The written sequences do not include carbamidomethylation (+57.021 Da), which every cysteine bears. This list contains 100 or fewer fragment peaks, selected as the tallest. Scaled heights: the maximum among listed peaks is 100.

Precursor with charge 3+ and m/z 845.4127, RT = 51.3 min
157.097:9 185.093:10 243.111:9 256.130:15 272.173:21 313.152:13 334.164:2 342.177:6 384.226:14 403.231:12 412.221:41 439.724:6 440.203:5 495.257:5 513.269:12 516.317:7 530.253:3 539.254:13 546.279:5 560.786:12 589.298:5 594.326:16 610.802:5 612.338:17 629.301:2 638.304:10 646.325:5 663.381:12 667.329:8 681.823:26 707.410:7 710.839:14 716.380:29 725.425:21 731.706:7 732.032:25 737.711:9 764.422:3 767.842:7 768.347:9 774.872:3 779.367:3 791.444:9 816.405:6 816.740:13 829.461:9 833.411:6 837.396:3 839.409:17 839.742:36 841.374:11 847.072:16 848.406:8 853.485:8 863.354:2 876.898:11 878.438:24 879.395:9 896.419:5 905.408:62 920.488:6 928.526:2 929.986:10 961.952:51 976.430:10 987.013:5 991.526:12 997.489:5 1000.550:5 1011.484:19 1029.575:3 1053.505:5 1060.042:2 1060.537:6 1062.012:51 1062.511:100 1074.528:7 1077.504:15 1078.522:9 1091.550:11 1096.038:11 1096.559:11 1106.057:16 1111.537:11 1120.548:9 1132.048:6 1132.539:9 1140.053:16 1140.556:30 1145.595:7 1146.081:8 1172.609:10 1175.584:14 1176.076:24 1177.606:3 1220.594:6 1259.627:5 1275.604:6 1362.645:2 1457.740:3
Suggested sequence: SPAGVTVLGAFGDSPTPTPDHEEPR
Est. probability: 0.99
Also possible: nothing close
Chemical formula: C110H168N30O39
Calculated monoisotopic mass: 2533.2085 Da
Matched intensity: 66%
Taxon: Homo sapiens
Measured neutral mass: 2533.216 Da
Peaks accounted for:
  157.10 a2
  185.09 b2
  256.13 b3
  272.17 y2
  313.15 b4
  334.16 y5++
  384.23 a5
  412.22 b5
  440.20 y7++
  495.26 b6-H2O
  513.27 b6
  530.25 y4
  539.25 y9++
  594.33 b7-H2O
  612.34 b7
  629.30 y11-H2O++
  638.30 y11++
  681.82 y12++
  707.41 b8-H2O
  725.43 b8
  767.84 y14++
  768.35 y14++ isotope
  816.41 y24+++
  816.74 y24+++ isotope
  839.41 precursor-H2O+++
  839.74 precursor-NH3+++
  841.37 y15++
  853.49 b10
  876.90 y16++
  879.40 y7
  905.41 y17++
  961.95 y18++
  1000.55 b11
  1011.48 y19++
  1053.51 y20-NH3++
  1062.01 y20++
  1062.51 y20++ isotope
  1077.50 y9
  1111.54 y21++
  1132.05 b23++
  1140.05 y22++
  1140.56 y22++ isotope
  1172.61 b13
  1175.58 y23++
  1176.08 y23++ isotope
  1259.63 b14
  1275.60 y11
  1362.65 y12
  1457.74 b16

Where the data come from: Species sampled: Homo sapiens. Fragmentation method: HCD.